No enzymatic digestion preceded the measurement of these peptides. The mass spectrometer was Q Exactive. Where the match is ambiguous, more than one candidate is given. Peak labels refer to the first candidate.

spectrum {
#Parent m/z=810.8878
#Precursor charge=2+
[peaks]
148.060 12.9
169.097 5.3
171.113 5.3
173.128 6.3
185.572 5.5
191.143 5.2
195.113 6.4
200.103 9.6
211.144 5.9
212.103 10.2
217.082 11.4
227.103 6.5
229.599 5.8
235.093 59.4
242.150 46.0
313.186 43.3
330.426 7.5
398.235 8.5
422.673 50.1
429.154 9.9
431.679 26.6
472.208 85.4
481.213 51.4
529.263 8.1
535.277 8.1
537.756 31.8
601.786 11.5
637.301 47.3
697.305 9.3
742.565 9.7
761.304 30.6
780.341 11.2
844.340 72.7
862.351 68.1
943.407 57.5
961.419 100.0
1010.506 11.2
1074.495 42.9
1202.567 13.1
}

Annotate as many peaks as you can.
961.419 b_10, 472.208 b_10-H2O^2, 844.340 b_9-H2O, 862.351 b_9, 235.093 y_2, 943.407 b_10-H2O, 481.213 b_10^2, 422.673 b_9-H2O^2, 637.301 b_13^2, 242.150 int. LQ, 313.186 int. LQA, 1074.495 b_11, 537.756 b_11^2, 761.304 b_8, 431.679 b_9^2, 1202.567 b_12, 148.060 y_1, 601.786 b_12^2, 217.082 y_2-H2O, 1010.506 b_11-CH4SO, 429.154 b_4, 200.103 int. QA, 697.305 b_8-CH4SO, 529.263 y_5-H2O

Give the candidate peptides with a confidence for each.
- M[+15.9949]GHSFGGATVLQALSE	99%

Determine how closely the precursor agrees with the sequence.
The computed m/z is 810.8880; the error is therefore -0.2 ppm.

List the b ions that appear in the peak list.
b4, b8, b9, b10, b11, b12 and b13.

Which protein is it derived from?
Platelet-activating factor acetylhydrolase (Pla2g7, Q60963, Mus musculus), residues 269 to 284.

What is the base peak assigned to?
The ion b_10 gives the peak at m/z 961.419; it corresponds to the first 10 residues (MGHSFGGATV), charge 1+.